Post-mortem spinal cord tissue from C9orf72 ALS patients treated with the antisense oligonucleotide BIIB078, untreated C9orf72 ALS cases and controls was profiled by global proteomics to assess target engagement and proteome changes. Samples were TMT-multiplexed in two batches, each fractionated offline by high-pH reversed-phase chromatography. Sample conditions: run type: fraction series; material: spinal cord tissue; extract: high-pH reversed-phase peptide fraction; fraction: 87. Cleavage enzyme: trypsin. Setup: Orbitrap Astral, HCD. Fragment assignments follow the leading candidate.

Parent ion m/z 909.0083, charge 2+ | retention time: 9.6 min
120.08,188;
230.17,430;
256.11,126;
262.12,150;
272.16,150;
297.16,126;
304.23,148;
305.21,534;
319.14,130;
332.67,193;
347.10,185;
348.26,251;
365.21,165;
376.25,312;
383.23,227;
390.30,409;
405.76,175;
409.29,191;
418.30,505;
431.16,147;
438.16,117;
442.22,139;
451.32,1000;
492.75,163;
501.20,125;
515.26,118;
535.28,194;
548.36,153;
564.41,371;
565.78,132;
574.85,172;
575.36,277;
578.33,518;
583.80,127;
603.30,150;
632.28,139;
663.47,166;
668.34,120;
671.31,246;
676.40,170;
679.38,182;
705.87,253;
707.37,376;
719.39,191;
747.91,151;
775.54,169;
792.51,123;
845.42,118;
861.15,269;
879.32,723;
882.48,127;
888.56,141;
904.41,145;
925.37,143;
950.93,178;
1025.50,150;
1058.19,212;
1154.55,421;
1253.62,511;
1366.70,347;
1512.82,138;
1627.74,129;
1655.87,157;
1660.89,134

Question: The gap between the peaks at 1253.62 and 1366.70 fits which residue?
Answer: Here the gap is 113.08, a match for leucine or isoleucine (L/I) with its residue mass of 113.08.

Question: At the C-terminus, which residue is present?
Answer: K = lysine.

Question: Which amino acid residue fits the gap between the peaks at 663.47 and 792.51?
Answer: The separation is 129.04, consistent with glutamate (E) at residue mass 129.04.

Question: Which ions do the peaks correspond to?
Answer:
y1: 451.32
y2: 564.41
y3: 663.47
y4: 792.51
b1: 418.30
b2: 578.33
b3: 707.37
b6: 1025.50
b7: 1154.55
b8: 1253.62
b9: 1366.70
y5-H2O: 888.56
a1: 390.30
a3: 679.38
GFN internal: 319.14
C(+57.02)EG internal: 347.10
immonium F: 120.08
intact tag: 305.21

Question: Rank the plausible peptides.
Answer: (+304.21)-LC(+57.02)EGFNEVLK(+304.21)
Reliability: near certain, 99%
Could also be: n/a